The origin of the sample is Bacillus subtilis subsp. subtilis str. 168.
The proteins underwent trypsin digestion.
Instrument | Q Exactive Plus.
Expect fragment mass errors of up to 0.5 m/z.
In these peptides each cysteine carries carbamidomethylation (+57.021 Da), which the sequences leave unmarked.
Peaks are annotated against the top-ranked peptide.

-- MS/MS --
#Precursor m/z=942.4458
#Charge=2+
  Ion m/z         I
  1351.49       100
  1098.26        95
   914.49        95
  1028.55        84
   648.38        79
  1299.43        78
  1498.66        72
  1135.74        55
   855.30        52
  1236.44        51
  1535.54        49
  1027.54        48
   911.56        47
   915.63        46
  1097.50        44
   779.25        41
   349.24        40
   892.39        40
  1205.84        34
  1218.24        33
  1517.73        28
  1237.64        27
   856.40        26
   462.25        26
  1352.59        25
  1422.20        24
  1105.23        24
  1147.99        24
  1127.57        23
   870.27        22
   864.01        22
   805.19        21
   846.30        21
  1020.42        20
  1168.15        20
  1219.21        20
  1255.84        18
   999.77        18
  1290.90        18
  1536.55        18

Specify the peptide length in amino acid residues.
It contains 16 residues.

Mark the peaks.
349.24,y3
462.25,y4
648.38,y5 or b6
779.25,y6
846.30,b8-H2O
892.39,y7
1020.42,y8
1105.23,b10
1135.74,y9
1236.44,y10 or b11
1351.49,y11
1352.59,y11 iso1
1498.66,y12
1517.73,b13-H2O
1535.54,b13
1536.55,b13 iso1

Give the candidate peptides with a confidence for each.
VGTQFDTDQLMWISDK (secure, 99%)

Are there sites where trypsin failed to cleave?
None were missed.